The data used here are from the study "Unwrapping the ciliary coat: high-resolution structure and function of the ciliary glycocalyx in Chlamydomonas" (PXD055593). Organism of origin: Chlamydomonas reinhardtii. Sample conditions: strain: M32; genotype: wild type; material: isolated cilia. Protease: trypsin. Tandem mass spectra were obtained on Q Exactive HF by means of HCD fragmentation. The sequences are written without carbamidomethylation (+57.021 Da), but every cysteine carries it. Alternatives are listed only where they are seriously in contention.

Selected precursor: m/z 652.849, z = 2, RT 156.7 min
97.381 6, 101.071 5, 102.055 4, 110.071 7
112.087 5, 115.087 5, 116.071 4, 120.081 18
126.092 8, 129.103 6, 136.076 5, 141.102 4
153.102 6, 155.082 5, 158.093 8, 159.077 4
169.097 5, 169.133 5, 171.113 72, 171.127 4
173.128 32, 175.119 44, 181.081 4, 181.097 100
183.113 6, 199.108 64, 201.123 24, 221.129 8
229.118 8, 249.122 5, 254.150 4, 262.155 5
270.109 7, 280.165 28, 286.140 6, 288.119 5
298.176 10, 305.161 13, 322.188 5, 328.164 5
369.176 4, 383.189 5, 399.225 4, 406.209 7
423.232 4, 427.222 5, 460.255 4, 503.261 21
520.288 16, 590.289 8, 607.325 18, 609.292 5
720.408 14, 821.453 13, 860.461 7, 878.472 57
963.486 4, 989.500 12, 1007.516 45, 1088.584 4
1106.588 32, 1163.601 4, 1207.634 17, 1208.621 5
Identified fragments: {"immonium E": 102.055, "immonium R-NH3": 112.087, "immonium F": 120.081, "y1-NH3": 158.093, "internal-GT": 159.077, "a2": 171.113, "internal-TV-CO": 173.128, "y1": 175.119, "b2-H2O": 181.097, "internal-TV-H2O": 183.113, "b2": 199.108, "internal-TV": 201.123, "internal-TF-CO": 221.129, "internal-VE": 229.118, "internal-TF": 249.122, "internal-EGT-H2O": 270.109, "b3-H2O": 280.165, "internal-VEG": 286.140, "internal-EGT": 288.119, "b3": 298.176, "y2-NH3": 305.161, "y2": 322.188, "a4": 399.225, "y3-NH3": 406.209, "y3": 423.232, "b4": 427.222, "y4-NH3": 503.261, "y4": 520.288, "y5-NH3": 590.289, "y5": 607.325, "y6": 720.408, "y7": 821.453, "y8-H2O": 860.461, "y8": 878.472, "y9-H2O": 989.500, "y9": 1007.516, "y10-H2O": 1088.584, "y10": 1106.588, "y11": 1207.634}
Match: PTVEGTLSPTFR (0.99)
Formula: C58H93N15O19; Monoisotopic mass: 1303.6772 Da; Intensity explained: 86%; Bond coverage: 11 of 11; Organism: Chlamydomonas reinhardtii; Neutral mass: 1303.683 Da; Cleavage: one end was not made by the enzyme